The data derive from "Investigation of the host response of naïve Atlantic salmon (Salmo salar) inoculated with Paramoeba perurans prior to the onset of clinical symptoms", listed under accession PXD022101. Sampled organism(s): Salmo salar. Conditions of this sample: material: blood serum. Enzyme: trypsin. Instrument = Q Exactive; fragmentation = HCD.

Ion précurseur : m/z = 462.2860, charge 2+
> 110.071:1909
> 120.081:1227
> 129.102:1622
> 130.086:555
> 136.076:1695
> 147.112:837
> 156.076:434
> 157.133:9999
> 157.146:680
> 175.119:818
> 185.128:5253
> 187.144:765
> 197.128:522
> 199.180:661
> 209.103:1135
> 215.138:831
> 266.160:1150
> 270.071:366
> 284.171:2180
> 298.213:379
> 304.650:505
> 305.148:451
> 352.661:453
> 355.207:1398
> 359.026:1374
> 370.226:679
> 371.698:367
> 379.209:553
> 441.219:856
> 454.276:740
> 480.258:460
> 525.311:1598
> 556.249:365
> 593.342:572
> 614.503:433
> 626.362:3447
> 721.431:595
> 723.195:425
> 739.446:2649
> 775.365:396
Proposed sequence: ALLTAVAHK [0.99]
Modified residues: none
Theoretical neutral mass: 922.5600 Da
Mass error: -2.8 ppm
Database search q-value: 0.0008
Source protein: Complement C4 (LOC106573398, A0ABM3EVL7)
Cleavage: one end was not made by the enzyme
Assigned peaks:
147.112,y1
284.171,y2
355.207,y3
454.276,y4
525.311,y5
626.362,y6
739.446,y7
370.226,y7(2+)
185.128,b2
298.213,b3
129.102,y1-H2O
130.086,y1-NH3
266.160,y2-H2O
721.431,y7-H2O
157.133,a2
187.144,int(LT-CO)
197.128,int(LT-H2O)
209.103,int(AH)
215.138,int(LT)
379.209,int(AVAH)
110.071,imm. H